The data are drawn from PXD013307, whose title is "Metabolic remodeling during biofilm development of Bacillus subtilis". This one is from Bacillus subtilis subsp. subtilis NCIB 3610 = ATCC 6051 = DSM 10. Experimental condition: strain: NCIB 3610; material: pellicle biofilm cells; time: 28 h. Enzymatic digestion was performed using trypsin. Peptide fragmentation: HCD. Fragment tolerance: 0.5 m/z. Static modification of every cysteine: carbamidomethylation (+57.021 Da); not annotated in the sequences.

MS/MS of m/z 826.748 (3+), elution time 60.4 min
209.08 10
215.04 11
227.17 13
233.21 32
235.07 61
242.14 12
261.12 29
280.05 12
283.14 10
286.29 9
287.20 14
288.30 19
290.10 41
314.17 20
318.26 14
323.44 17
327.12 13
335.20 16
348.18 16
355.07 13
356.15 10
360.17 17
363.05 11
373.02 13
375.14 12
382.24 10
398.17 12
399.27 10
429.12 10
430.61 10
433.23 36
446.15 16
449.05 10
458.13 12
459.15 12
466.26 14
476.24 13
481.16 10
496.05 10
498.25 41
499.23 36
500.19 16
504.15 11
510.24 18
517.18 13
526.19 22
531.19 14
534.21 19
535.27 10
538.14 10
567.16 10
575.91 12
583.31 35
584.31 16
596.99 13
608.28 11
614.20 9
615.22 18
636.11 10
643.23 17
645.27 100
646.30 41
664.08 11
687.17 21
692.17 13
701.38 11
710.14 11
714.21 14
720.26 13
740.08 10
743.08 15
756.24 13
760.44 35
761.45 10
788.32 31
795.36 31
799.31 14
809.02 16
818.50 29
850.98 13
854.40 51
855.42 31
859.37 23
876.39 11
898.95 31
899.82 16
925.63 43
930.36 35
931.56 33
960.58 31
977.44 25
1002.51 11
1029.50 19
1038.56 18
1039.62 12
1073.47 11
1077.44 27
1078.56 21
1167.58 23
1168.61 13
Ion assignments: y4 = 433.23 | y6 +PD = 645.27 | y7 +D = 760.44 | y8 +V = 859.37 | y9 +A = 930.36 | y10 +F = 1077.44 | y15++ = 898.95 | b2 +[Gln->pyro-Glu]-QP = 209.08 | b4 +GP = 363.05 | b5 +Y = 526.19 | b6 +G = 583.31 | b10 = 1029.50 | b11++ +W = 608.28 | b12++ +W = 701.38 | y3-H2O = 314.17 | y5-NH3 = 531.19 | b6 13C = 584.31 | y6 13C = 646.30 | y7 13C = 761.45 | y10 13C = 1078.56
Ranking:
* [Gln->pyro-Glu]-QPGPYGVPHIWWFAVDPDTGKK 99%
Organism: Bacillus subtilis
Precursor neutral mass: 2477.222 Da